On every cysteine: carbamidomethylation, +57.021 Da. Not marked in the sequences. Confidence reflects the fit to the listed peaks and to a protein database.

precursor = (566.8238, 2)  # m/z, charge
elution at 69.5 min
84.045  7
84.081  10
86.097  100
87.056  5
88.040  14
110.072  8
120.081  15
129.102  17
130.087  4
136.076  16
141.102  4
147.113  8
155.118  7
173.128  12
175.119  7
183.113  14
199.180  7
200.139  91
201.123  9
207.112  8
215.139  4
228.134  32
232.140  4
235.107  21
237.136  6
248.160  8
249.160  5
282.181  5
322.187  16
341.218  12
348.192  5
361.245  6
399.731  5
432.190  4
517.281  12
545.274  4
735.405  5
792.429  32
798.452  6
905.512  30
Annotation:
- 84.081: K-NH3 immonium
- 86.097: L/I immonium
- 87.056: a1
- 129.102: y1-H2O
- 130.087: y1-NH3
- 147.113: y1
- 200.139: a2
- 215.139: int. TL
- 228.134: b2
- 248.160: y2
- 341.218: b3
- 361.245: y3
- 432.190: int. LGCT
- 735.405: y6
- 792.429: y7
- 905.512: y8
Match: NLLGCTLLTK [medium]; or NLIGCTLLTK [very low]

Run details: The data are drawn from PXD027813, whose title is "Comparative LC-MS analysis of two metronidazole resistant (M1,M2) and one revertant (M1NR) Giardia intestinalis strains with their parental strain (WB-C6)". Sample origin: Giardia lamblia ATCC 50803. Recorded for this sample: material: trophozoite cells; medium: TYI-S-33; strain: WB-C6; genotype: parental, metronidazole sensitive. Proteins were subjected to digestion with trypsin. How were the spectra acquired? On Q Exactive Plus, using HCD.